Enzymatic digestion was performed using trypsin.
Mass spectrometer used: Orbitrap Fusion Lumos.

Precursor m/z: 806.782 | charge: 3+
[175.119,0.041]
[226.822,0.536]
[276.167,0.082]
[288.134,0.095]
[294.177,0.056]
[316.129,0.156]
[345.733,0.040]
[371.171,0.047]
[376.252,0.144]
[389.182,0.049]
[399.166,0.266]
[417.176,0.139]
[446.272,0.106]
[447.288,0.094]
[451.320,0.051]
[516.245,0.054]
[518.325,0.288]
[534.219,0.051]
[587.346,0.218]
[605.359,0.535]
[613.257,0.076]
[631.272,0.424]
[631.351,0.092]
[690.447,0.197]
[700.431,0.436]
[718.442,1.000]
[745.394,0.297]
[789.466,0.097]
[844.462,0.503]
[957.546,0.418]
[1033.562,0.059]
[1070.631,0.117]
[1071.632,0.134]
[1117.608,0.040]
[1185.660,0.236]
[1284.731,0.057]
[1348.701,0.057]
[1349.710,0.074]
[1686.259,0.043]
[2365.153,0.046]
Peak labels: [(175.119, "y1 +R"), (276.167, "y2 +T"), (446.272, "y4 +GI"), (631.351, "y6 +NA"), (745.394, "y7 +N"), (844.462, "y8 +V"), (957.546, "y9 +L"), (1070.631, "y10 +I"), (1185.660, "y11 +D"), (1284.731, "y12 +V"), (376.252, "b1 +[TMTpro]-A"), (447.288, "b2 +A"), (518.325, "b3 +A"), (605.359, "b4 +S"), (718.442, "b5 +L"), (1033.562, "b7 +PW[Dioxidation]"), (1348.701, "b10 +TVD"), (587.346, "b4-H2O"), (700.431, "b5-H2O"), (690.447, "a5"), (288.134, "int(PW[Dioxidation]-CO)"), (316.129, "int(PW[Dioxidation])"), (399.166, "int(PW[Dioxidation]T-H2O)"), (417.176, "int(PW[Dioxidation]T)"), (516.245, "int(SLPW[Dioxidation])"), (534.219, "int(W[Dioxidation]TVD)"), (631.272, "int(PW[Dioxidation]TVD)"), (1071.632, "y10 isotope"), (1349.710, "b10 isotope")]
Rank 1: [TMTpro]-AAASLPW[Dioxidation]TVDILVNNAGITR 90%
Modified residues: a TMTpro tag on the N-terminus and dioxidation on W7 | Elemental formula: C101[13C]7H177N27[15N]2O33 | Explained intensity: 85% | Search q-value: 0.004